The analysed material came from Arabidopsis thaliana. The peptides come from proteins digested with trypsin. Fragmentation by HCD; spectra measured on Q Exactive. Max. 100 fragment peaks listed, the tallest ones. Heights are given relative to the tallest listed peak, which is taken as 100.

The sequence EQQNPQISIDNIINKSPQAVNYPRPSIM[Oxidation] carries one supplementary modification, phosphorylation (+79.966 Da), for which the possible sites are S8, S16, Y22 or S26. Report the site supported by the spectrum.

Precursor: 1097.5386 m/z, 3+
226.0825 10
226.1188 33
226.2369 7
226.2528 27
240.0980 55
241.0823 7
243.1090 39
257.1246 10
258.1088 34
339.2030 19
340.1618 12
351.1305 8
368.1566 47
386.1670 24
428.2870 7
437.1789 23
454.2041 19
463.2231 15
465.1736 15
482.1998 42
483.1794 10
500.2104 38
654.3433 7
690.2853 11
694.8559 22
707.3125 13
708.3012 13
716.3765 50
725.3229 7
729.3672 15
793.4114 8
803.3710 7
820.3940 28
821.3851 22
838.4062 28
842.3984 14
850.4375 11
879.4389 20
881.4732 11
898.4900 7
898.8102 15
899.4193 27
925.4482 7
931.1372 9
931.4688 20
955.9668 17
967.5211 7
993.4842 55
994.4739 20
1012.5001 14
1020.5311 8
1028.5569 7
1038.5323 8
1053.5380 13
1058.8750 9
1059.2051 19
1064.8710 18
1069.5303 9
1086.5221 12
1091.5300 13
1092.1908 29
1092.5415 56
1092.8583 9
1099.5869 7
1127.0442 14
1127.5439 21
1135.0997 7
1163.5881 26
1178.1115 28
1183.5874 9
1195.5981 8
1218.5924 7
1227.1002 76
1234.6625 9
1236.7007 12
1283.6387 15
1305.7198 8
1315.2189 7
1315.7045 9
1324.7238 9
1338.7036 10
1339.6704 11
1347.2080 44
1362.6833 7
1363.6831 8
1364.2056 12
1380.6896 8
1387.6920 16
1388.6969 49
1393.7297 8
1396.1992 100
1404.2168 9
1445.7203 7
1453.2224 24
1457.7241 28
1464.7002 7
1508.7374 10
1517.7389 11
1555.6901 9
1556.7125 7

Compatible with y8 at 993.4842, y9 at 1092.5415 and y12 at 1388.6969: S16. Not compatible: Y22. When tested against y14++ at 842.3984, y16++ at 955.9668 and y17++ at 1012.5001, the placement at S16 holds and the placement at S8 does not. y6 at 716.3765, y8 at 993.4842 and y9 at 1092.5415 will fit S16 but will not fit S26. S16 bears the modification, and the peptide is EQQNPQISIDNIINKS[Phospho]PQAVNYPRPSIM[Oxidation].

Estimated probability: 99%
Peaks accounted for: 1396.20 = y24++, 1227.10 = y21++, 1092.54 = y9, 993.48 = y8, 240.10 = b2-H2O, 716.38 = y6, 1388.70 = y12, 368.16 = b3-H2O, 1347.21 = y24-H3PO4++, 482.20 = b4-H2O, 243.11 = internal-QN, 500.21 = b4, 258.11 = b2, 226.12 = internal-PQ, 820.39 = b7-H2O, 1457.72 = y13-H3PO4, 838.41 = b7, 1178.11 = y21-H3PO4++, 899.42 = y15++, 1163.59 = y10, 1453.22 = y25++, 386.17 = b3, 694.86 = y12++, 821.39 = b7-NH3, 1127.54 = y19++ isotope, 879.44 = y7, 339.20 = internal-PQI, 1064.87 = precursor-H3PO4+++, 955.97 = y16++, 1387.69 = y24-NH3++, 463.22 = y4, 729.37 = y13-H3PO4++, 1283.64 = y22++, 842.40 = y14++, 1012.50 = y17++, 1127.04 = y19++, 1091.53 = precursor-H2O+++, 707.31 = b6-H2O, 708.30 = b6-NH3, 340.16 = internal-QNP, 1364.21 = y24-CH4SO++, 850.44 = y15-H3PO4++, 257.12 = internal-QQ, 483.18 = b4-NH3, 1508.74 = y26-NH3++, 1069.53 = y18++, 1555.69 = y13, 1234.66 = y22-H3PO4++, 1183.59 = y20++, 1404.22 = y25-H3PO4++, 1038.53 = b9, 793.41 = y14-H3PO4++, 1380.69 = b12, 1363.68 = b12-H2O isotope, 925.45 = b8, 241.08 = b2-NH3, 1028.56 = y9-CH4SO, 725.32 = b6, 654.34 = internal-PQISID, 1362.68 = b12-H2O, 1218.59 = y21-NH3++, 1099.59 = y10-CH4SO